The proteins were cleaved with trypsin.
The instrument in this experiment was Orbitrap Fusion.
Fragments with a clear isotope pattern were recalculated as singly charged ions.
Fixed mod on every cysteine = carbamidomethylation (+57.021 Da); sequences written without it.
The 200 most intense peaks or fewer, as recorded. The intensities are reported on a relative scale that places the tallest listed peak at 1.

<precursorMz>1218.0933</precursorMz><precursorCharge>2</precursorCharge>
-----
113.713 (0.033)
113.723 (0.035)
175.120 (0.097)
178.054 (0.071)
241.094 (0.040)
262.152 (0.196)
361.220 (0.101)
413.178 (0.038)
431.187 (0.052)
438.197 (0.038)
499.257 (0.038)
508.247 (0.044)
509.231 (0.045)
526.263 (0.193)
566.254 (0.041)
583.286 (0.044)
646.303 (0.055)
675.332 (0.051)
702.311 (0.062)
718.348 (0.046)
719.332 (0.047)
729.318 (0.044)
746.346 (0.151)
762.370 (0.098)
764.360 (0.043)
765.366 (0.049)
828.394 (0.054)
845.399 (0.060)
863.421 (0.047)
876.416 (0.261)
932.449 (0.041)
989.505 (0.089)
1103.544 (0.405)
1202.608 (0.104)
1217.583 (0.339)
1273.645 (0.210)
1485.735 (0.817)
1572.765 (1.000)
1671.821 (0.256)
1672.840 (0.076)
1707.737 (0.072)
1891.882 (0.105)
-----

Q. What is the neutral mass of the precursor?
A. M = (m/z − 1.00728) × 2 = 2434.172 Da.

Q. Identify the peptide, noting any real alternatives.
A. ATNGSLGYVSPDAVNINSNAEVSR (firm)

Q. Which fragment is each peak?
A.
y1+	175.12
y2+	262.15
y3+	361.22
b5-H2O+	413.18
b5+	431.19
b6-H2O+	526.26
b7-H2O+	583.29
y6+	675.33
b8-H2O+	746.35
y7+	762.37
b8+	764.36
b9-H2O+	845.40
b9+	863.42
y8+	876.42
b10-H2O+	932.45
y9+	989.51
y10+	1103.54
y11+	1202.61
y12+	1273.65
y14+	1485.74
y15+	1572.77
y16+	1671.82
y18+	1891.88

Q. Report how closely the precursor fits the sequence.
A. Theoretical m/z = 1218.0935, thus error = -0.2 ppm.

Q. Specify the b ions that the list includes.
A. b5, b8 and b9.

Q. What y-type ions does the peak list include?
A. y1, y2, y3, y6, y7, y8, y9, y10, y11, y12, y14, y15, y16 and y18.